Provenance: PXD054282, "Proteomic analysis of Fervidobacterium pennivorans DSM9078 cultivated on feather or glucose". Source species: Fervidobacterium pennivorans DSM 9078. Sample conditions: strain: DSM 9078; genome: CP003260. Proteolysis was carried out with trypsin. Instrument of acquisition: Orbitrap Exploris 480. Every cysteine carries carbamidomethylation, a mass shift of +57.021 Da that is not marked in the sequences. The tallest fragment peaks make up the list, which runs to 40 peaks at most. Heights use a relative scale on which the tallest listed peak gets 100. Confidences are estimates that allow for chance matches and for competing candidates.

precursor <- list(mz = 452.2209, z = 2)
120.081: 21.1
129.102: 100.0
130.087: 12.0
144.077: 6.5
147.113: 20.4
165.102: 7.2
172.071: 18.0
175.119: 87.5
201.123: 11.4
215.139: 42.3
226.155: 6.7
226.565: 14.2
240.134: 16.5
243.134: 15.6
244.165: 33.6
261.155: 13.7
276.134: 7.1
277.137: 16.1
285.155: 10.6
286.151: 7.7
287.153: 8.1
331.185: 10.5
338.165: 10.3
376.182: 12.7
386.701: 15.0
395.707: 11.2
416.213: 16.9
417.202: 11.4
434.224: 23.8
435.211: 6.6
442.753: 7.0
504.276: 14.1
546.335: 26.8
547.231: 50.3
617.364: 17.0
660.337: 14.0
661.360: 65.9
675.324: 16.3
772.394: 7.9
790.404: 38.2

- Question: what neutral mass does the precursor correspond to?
  902.427 Da [(m/z − 1.00728) × 2].

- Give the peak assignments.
  175.119 -> y1; 547.231 -> y4; 675.324 -> y5; 338.165 -> y5 2+; 201.123 -> a2

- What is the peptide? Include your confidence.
  1. VEKPCDR | 90%

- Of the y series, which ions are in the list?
  y1, y4 and y5.